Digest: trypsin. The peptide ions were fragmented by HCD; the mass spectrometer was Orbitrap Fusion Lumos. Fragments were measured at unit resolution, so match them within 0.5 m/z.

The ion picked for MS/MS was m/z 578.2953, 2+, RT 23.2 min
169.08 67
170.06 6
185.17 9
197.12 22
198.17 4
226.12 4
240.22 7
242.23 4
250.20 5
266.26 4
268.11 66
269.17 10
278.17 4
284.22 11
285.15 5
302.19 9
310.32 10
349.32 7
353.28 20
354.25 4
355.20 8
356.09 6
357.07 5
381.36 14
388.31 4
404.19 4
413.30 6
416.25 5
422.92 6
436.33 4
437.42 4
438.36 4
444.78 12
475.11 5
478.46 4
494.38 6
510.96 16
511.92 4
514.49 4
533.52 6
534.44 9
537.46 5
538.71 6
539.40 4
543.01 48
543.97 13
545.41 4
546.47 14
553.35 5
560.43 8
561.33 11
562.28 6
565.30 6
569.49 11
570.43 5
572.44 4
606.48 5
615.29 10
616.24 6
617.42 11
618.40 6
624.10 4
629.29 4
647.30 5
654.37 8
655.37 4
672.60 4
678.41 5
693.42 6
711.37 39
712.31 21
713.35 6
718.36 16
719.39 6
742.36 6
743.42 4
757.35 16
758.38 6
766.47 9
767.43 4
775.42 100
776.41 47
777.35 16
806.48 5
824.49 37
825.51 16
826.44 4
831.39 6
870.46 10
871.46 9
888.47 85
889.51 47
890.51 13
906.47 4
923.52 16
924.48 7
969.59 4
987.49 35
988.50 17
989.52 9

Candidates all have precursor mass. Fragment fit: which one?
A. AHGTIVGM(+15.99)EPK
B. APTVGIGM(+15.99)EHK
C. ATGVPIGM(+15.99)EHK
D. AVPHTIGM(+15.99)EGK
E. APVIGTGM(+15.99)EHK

E, APVIGTGM(+15.99)EHK. Totals of matched b and y ions: 4 for A, 10 for B, 7 for C, 7 for D and 18 for E.

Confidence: high
Peak identities: b2+ = 169.08; a3+ = 240.22; b3-H2O+ = 250.20; b3+ = 268.11; y2+ = 284.22; a4+ = 353.28; b4+ = 381.36; y3+ = 413.30; b5+ = 438.36; y8++ = 444.78; b6+ = 539.40; y10++ = 543.01; y4+ = 560.43; prec-H2O++ = 569.49; y5+ = 617.42; y5+ isotope = 618.40; y6+ = 718.36; y6+ isotope = 719.39; b8+ = 743.42; y7-H2O+ = 757.35; y7+ = 775.42; y7+ isotope = 776.41; y8-H2O+ = 870.46; y8+ = 888.47; y8+ isotope = 889.51; y9-H2O+ = 969.59; y9+ = 987.49; y9+ isotope = 988.50